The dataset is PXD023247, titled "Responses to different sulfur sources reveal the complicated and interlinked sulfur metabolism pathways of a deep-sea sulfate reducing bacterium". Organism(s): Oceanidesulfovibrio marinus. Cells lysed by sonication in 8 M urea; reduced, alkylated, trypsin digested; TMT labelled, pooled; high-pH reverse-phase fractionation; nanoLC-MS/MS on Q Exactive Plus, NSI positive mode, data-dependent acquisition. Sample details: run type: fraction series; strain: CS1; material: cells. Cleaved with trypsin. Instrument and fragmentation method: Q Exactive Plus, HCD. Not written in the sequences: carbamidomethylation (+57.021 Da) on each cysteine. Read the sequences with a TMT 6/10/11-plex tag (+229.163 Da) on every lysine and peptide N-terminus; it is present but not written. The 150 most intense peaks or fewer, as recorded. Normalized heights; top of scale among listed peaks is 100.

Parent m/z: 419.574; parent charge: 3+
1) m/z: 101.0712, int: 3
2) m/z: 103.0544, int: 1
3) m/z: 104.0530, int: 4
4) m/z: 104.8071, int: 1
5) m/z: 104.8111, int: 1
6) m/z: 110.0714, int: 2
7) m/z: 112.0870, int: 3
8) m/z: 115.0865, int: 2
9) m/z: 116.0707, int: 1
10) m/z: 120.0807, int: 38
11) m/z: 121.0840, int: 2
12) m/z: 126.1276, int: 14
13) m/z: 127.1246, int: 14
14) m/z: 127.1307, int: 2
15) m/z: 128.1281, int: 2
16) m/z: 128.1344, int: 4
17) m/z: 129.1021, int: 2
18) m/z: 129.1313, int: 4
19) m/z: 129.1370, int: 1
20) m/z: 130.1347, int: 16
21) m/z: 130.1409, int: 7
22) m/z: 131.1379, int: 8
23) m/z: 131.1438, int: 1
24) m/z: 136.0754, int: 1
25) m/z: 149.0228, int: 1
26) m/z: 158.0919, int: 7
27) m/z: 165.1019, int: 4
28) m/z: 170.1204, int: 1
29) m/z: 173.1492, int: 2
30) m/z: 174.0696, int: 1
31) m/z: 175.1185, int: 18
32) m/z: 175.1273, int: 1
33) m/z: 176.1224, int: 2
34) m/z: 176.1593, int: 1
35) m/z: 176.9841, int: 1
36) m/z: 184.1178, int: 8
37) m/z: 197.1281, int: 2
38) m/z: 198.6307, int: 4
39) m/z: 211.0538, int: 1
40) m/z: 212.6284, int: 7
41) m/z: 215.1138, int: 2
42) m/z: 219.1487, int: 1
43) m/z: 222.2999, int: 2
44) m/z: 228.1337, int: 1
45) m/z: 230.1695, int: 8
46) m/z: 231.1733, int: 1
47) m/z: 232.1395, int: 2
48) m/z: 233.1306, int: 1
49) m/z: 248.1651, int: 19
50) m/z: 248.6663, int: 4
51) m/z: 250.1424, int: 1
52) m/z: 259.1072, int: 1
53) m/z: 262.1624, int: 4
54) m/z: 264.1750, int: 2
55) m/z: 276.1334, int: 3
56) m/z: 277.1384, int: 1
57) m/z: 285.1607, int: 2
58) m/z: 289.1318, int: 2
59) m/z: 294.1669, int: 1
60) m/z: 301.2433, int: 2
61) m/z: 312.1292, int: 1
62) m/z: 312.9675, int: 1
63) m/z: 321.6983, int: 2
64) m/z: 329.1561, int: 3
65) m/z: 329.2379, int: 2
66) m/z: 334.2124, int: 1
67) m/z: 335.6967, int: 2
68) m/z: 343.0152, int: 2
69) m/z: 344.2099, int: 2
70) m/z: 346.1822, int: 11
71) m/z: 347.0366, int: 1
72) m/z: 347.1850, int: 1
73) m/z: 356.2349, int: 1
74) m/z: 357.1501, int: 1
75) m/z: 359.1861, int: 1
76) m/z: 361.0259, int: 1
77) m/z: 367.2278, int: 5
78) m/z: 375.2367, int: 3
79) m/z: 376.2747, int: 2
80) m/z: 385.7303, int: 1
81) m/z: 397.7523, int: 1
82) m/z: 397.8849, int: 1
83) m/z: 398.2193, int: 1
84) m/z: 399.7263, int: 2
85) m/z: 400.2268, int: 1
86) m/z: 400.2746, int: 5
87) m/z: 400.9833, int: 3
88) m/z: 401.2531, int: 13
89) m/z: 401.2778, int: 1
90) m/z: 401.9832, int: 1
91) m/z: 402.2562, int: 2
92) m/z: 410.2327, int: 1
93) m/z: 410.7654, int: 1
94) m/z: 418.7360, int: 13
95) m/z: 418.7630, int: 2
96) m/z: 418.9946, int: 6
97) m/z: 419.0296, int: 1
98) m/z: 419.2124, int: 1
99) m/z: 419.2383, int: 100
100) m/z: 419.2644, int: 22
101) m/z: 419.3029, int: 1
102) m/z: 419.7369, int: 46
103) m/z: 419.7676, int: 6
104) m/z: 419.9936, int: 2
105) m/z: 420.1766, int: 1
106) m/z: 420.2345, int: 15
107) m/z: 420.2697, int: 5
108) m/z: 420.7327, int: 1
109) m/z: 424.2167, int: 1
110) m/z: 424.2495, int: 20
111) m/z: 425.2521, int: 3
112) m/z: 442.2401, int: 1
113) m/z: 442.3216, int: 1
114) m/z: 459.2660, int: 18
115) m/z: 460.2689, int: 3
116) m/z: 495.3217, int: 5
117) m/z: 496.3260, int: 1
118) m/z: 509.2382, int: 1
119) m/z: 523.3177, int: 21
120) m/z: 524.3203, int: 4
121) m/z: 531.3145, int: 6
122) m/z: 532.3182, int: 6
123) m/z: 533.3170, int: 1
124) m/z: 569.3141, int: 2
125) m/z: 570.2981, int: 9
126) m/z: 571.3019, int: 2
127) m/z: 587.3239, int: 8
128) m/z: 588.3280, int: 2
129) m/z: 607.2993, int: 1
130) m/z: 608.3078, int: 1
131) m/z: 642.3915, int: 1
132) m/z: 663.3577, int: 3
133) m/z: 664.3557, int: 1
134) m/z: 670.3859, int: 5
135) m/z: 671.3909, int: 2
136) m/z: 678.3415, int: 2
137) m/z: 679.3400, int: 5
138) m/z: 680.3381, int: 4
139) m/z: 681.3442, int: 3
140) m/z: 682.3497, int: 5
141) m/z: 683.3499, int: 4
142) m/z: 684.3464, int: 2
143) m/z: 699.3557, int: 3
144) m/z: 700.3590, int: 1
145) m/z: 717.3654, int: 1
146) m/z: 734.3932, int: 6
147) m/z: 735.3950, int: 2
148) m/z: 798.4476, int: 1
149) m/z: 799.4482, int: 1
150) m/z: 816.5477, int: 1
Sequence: HGVFQLNGR (0.99)
Chemical formula: C53[13C]4H90N17[15N]O14
Theoretical neutral mass: 1255.6988 Da
Share of listed intensity explained: 46%
Bond coverage: 8 of 8
Source protein: Small ribosomal subunit protein uS4 (rpsD, A0A6P1ZCP6)
Organism: Oceanidesulfovibrio marinus
Peak labels:
* 120.0807 = immonium F
* 523.3177 = b3
* 424.2495 = b2
* 459.2660 = y4
* 175.1185 = y1
* 130.1347 = tag reporter
* 127.1246 = tag reporter
* 126.1276 = tag reporter
* 346.1822 = y3
* 570.2981 = y5-17
* 587.3239 = y5
* 230.1695 = tag ion
* 131.1379 = tag reporter
* 184.1178 = b1^2+
* 158.0919 = y1-17
* 212.6284 = b2^2+
* 130.1409 = tag reporter
* 734.3932 = y6
* 495.3217 = a3
* 367.2278 = b1
* 670.3859 = b4
* 129.1313 = tag reporter
* 524.3203 = b3 13C
* 128.1344 = tag reporter
* 262.1624 = b3^2+
* 112.0870 = immonium R-17
* 276.1334 = int FQ
* 329.1561 = y3-17
* 101.0712 = immonium Q
* 425.2521 = b2 13C
* 460.2689 = y4 13C
* 121.0840 = immonium F 13C
* 735.3950 = y6 13C
* 588.3280 = y5 13C
* 571.3019 = y5-17 13C
* 232.1395 = y2
* 128.1281 = tag reporter
* 176.1224 = y1 13C
* 127.1307 = tag reporter
* 399.7263 = b5^2+
* 215.1138 = y2-17
* 335.6967 = b4^2+
* 671.3909 = b4 13C
* 110.0714 = immonium H
* 496.3260 = a3 13C
* 231.1733 = tag ion 13C
* 642.3915 = a4
* 228.1337 = int LN
* 798.4476 = b5
* 347.1850 = y3 13C
* 717.3654 = y6-17
* 442.2401 = y4-17
* 129.1370 = tag reporter
* 277.1384 = int FQ 13C
* 799.4482 = b5 13C
* 131.1438 = tag reporter
* 400.2268 = b5^2+ 13C
* 359.1861 = y6-17^2+
* 294.1669 = y5^2+